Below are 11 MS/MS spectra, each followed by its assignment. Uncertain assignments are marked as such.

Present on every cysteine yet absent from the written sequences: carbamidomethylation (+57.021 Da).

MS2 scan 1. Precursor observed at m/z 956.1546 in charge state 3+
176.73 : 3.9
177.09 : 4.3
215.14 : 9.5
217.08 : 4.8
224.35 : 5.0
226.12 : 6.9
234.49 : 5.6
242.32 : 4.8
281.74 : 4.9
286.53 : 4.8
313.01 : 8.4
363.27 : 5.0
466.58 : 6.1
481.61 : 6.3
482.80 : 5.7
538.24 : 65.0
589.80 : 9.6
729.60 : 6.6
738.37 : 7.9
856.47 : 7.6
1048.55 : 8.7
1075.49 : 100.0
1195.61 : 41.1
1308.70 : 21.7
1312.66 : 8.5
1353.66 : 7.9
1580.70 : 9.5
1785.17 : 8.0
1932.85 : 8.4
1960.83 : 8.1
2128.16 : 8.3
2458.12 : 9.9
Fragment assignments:
215.14,a2
226.12,PQ internal
538.24,y9^2
1048.55,y18^2
1075.49,y9
1312.66,y23^2
Assignment: EIPQAMTKPEVVNILQPQTTM(ox)NPDR
Est. probability: 60%

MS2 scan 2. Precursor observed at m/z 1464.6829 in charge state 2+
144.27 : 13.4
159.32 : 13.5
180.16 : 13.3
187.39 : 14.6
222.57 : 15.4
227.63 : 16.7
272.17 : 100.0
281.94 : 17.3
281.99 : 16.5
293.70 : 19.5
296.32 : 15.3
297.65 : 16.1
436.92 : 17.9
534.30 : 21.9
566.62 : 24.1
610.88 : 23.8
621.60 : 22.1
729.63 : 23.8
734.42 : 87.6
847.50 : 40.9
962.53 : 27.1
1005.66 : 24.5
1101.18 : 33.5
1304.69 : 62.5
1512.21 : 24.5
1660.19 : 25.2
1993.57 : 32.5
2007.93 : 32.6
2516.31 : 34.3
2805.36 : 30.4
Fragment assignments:
272.17,y2
534.30,y4
734.42,y6
847.50,y7
962.53,y8
1304.69,y11
Assignment: YIQGTGGDEVDDSMGVNDIDISLYVPR
Est. probability: 90%

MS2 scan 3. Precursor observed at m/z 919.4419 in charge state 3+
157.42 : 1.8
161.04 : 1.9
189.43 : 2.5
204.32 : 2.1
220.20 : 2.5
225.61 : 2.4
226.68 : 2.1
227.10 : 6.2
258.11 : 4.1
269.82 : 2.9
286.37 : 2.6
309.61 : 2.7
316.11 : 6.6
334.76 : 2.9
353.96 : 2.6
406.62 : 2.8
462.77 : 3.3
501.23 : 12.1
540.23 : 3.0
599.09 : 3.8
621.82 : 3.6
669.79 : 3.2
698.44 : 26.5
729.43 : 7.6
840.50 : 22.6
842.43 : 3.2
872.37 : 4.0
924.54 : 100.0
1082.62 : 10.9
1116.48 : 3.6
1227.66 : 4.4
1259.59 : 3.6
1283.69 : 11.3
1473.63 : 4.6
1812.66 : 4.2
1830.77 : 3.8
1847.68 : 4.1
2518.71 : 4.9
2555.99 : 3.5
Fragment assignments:
227.10,PE internal
258.11,EQ internal
316.11,AED internal
462.77,y8^2
501.23,b5
698.44,y6
872.37,b18-H2O^2
924.54,y8
1082.62,y10
1283.69,y13
1473.63,b14
Assignment: GKAEDPEGTTEQETGGSSAPEPLEVIK
Est. probability: 60%

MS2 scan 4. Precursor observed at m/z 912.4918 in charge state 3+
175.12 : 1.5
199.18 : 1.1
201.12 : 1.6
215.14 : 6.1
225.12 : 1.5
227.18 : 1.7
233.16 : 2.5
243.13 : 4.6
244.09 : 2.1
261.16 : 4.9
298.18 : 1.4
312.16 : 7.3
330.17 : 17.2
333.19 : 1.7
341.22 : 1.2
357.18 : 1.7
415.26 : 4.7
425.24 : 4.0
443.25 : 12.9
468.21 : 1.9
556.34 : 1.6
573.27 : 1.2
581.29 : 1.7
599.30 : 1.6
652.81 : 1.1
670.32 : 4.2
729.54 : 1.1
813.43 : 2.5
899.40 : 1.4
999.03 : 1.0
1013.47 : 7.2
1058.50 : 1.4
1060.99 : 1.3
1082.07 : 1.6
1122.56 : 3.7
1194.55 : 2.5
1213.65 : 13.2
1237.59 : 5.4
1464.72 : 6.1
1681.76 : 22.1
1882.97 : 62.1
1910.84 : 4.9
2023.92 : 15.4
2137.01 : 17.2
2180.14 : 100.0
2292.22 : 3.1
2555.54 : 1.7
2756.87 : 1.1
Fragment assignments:
175.12,y1
199.18,LL-CO internal
201.12,b2
215.14,EL-CO internal
225.12,EL-H2O internal
227.18,LL internal
243.13,EL internal
298.18,LPS internal
312.16,b3-H2O
330.17,b3
333.19,y3
341.22,LLN internal
357.18,QLD internal
415.26,a4
425.24,b4-H2O
443.25,b4
556.34,b5
573.27,PESMK internal
670.32,PPESMK internal
1213.65,y11
1882.97,y17
2180.14,y20
Assignment: ISELLPSLPPESMKPLLNSQLDASR
Est. probability: 90%

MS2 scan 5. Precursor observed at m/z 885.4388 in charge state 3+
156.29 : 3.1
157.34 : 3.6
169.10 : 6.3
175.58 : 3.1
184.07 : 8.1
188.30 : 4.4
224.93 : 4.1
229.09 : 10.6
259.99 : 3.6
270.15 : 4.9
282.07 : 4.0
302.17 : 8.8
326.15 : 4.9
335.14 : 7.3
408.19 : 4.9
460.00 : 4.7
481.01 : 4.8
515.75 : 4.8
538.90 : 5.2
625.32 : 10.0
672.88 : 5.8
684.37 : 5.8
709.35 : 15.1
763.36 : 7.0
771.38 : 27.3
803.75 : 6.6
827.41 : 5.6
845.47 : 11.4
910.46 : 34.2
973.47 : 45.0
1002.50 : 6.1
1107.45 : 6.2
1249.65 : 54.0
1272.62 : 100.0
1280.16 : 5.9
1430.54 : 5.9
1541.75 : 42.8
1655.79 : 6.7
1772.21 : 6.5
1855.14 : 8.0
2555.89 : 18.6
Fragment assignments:
169.10,AP internal
229.09,b2
270.15,TAP internal
326.15,b3
408.19,b4-NH3
771.38,y15^2
973.47,y9
1272.62,y12
1541.75,y15
Assignment: NNPVIQSSTTAPATPTTPTSSSTTHR
Est. probability: 60%

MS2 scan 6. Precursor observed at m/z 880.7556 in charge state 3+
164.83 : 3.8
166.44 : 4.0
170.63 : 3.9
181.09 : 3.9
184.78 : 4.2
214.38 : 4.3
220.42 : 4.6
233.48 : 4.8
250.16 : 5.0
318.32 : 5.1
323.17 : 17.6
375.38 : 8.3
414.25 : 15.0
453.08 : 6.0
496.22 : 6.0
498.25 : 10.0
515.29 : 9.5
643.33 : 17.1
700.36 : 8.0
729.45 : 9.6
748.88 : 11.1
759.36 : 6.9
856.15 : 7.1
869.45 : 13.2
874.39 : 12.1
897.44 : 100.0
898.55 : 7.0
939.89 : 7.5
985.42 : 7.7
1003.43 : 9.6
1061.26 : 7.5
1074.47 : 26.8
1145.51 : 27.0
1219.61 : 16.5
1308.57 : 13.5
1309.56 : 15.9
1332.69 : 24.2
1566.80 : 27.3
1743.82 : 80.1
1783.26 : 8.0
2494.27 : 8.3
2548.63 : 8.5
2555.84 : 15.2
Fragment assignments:
323.17,QPP internal
414.25,y4
515.29,y5
759.36,y7
869.45,a8
874.39,y8
897.44,b8
985.42,y9-H2O
1003.43,y9
1074.47,y10
1145.51,y11
1219.61,b11
1308.57,y12
1332.69,b12
1566.80,b14
1743.82,y16
Assignment: IRGPEESQPPQLYAAEDDETPAAR
Est. probability: 90%

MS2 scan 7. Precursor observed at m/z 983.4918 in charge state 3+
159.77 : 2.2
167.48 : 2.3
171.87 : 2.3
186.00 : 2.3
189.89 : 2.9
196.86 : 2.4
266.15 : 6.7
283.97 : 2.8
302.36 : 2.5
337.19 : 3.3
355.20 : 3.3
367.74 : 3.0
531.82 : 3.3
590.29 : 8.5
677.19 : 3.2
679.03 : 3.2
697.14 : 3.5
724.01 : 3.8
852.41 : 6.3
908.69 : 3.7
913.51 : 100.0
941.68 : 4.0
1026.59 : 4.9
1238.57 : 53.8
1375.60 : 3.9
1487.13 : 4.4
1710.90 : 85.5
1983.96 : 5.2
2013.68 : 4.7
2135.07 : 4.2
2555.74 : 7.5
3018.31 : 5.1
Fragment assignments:
266.15,APP internal
337.19,APPA internal
590.29,y6
913.51,y9
1026.59,y10
1238.57,b11
1710.90,y18
Assignment: WEPPTQEVAEAPPAASSSSLPLIGSAAER
Est. probability: 60%

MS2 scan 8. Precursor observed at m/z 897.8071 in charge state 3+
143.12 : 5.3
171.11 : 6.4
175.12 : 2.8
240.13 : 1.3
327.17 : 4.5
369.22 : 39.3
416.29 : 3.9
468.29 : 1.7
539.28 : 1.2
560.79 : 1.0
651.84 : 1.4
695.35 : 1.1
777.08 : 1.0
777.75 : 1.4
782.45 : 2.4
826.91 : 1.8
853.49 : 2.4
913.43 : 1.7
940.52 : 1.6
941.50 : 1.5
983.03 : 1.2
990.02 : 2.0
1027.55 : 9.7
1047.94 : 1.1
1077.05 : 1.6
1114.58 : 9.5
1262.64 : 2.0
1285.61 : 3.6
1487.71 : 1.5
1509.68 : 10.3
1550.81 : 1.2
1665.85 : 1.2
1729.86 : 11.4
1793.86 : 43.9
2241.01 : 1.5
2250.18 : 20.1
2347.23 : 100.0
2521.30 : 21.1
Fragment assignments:
143.12,a2
171.11,b2
175.12,y1
240.13,b3-H2O
327.17,b4-H2O
369.22,y3
468.29,y4
539.28,b6
782.45,y7
853.49,y8
940.52,y9
983.03,y20^2
1027.55,y10
1114.58,y11
2250.18,y23
2347.23,y24
2521.30,y26
Assignment: AVSSPPTSPRPGSAATISSSASNIVPPR
Est. probability: 90%

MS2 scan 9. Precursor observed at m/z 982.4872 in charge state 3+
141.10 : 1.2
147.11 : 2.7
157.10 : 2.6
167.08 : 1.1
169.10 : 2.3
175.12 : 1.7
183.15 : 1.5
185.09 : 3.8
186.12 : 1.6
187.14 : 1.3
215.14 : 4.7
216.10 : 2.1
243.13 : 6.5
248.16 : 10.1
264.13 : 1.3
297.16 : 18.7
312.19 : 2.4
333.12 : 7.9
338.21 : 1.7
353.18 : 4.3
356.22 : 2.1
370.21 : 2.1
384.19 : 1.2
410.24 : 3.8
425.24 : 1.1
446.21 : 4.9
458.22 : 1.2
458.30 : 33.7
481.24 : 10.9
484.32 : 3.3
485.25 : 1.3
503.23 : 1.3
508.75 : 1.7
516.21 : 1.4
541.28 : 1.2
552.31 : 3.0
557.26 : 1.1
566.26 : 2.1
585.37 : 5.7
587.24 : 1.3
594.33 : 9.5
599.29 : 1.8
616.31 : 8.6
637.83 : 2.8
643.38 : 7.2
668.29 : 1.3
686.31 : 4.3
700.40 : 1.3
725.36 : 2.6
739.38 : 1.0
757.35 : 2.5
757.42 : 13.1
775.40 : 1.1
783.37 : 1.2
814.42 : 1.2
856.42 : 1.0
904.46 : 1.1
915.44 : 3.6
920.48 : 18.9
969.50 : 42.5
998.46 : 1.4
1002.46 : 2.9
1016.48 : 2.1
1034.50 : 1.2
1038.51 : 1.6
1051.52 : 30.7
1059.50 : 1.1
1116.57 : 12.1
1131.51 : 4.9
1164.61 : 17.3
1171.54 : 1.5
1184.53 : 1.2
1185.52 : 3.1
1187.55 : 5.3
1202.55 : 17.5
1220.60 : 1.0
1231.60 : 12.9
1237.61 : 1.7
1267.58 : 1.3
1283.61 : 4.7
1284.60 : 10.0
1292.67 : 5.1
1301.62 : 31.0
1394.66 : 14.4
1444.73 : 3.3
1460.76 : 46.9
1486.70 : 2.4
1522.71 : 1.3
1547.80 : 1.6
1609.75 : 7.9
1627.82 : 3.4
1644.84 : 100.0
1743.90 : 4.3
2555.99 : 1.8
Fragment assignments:
141.10,PA-CO internal
147.11,y1
157.10,PS-CO internal
167.08,PS-H2O internal
169.10,PA internal
185.09,PS internal
187.14,IT-CO internal
215.14,IT internal
248.16,y2
297.16,PAQ internal
312.19,PIT internal
333.12,b3
353.18,PSPA internal
370.21,y7-H2O^2
384.19,SPAQ internal
410.24,PAQI internal
446.21,b4
458.30,y4
481.24,PSPAQ internal
503.23,b5
541.28,PAQIM internal
552.31,b6-CH4SO
594.33,PSPAQI internal
599.29,b6-NH3
616.31,b6
637.83,y11-H2O^2
643.38,y6
757.42,y7
814.42,y15-NH3^2
915.44,b9
920.48,y8
1016.48,b10
1034.50,y9-NH3
1051.52,y9
1131.51,b11
1164.61,y10
1184.53,b12-H2O
1185.52,b12-NH3
1202.55,b12
1237.61,b13-CH4SO
1283.61,b13-H2O
1284.60,b13-NH3
1292.67,y11
1301.62,b13
1460.76,y13
1547.80,y14
1627.82,y15-NH3
1644.84,y15
1743.90,y16
Assignment: M(ox)GQLGLGNQTDAVPSPAQIMYNGQPITK
Est. probability: 99%

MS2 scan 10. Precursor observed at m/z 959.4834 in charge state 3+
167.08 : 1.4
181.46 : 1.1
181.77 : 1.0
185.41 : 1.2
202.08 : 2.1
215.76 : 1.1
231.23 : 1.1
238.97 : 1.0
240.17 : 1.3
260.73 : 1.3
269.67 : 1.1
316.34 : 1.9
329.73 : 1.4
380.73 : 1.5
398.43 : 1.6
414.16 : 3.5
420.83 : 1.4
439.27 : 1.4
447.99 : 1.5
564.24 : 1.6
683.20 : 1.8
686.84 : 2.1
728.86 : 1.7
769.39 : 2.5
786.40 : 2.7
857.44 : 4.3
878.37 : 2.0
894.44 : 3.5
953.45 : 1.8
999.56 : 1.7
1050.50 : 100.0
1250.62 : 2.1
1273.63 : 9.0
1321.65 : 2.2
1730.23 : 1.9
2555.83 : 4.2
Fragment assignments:
202.08,b2
414.16,b4-H2O
728.86,b13^2
769.39,b14-H2O^2
786.40,b7
857.44,b8
953.45,y9
1050.50,y10
1250.62,y12
1321.65,y13
Assignment: SNTEIQLAEINKDVASIPSESSTESVK
Est. probability: 90%

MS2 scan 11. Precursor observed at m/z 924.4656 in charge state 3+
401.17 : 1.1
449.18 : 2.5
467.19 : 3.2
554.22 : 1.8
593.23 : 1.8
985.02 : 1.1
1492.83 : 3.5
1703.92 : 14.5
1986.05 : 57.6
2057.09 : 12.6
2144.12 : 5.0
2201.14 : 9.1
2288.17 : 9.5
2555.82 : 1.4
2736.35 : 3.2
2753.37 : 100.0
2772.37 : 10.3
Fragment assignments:
467.19,b5-NH3
554.22,b6-NH3
985.02,y20-NH3^2
1492.83,y15
1703.92,y17
1986.05,y20
2057.09,y21
2144.12,y22
2201.14,y23
2288.17,y24
Assignment: QPGSNSGSAPGQPNPGTARPTLSSGPVPR
Est. probability: 90%

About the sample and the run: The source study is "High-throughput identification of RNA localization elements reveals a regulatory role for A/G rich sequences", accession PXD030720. The material is from Mus musculus. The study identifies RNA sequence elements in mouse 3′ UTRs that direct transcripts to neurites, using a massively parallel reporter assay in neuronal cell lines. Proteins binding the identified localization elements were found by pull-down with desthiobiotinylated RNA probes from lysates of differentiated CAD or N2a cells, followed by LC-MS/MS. Proteins were proteolysed with trypsin. The spectra were recorded on Q Exactive HF. Note that fragments of known charge are reported as if singly charged.